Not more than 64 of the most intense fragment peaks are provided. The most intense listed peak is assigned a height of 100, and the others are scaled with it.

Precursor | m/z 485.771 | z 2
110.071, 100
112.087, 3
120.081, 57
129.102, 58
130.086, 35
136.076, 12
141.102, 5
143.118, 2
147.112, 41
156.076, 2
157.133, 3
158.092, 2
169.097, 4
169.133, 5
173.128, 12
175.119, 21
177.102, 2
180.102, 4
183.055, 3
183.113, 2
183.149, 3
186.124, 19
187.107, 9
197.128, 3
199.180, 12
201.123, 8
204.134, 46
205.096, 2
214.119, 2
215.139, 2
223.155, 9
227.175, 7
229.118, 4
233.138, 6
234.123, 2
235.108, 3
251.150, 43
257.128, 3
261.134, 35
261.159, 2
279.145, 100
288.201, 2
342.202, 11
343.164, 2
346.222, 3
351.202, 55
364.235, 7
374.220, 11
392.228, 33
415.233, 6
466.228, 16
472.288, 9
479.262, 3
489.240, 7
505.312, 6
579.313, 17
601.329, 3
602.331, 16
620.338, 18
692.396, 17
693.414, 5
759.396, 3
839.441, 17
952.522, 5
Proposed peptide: [Formyl]-LHLIDFGK
Assignment confidence: very likely, 90%
PTMs: formylation on the N-terminus; Formula: C46H71N11O12; Calculated mass: 969.5284 Da; Intensity explained: 82%; Cleavages seen: 7 of 7; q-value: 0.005; Protein match: NADH dehydrogenase [ubiquinone] iron-sulfur protein 3, mitochondrial (LOC126910849, A0A2H1WEN3); Position in protein: 57-64
Labelled peaks:
imm(H) 110.071
imm(F) 120.081
y1-H2O 129.102
y1-NH3 130.086
y1 147.112
int(FG-CO) 177.102
y2-H2O 186.124
y2-NH3 187.107
int(LI-CO) 199.180
int(ID-CO) 201.123
y2 204.134
int(FG) 205.096
int(LI) 227.175
int(ID) 229.118
a2 251.150
b2-H2O 261.134
b2 279.145
int(LID) 342.202
y3 351.202
a3 364.235
b3-H2O 374.220
b3 392.228
y7²⁺ 415.233
y4 466.228
int(HLID) 479.262
b4 505.312
y5 579.313
b5-H2O 602.331
b5 620.338
y6 692.396

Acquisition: Species listed for the study: Spodoptera frugiperda and Trichoplusia ni. Experimental condition: strain: Sf21; material: cells; extract: tryptic peptides, high pH reversed-phase prefractionated; method: MaxQuant Andromeda peak list, HCD FTMS. Peptides were generated by digestion with trypsin. These are deconvoluted peaks, so an ion of higher charge, the precursor included, can appear at its 1+ m/z.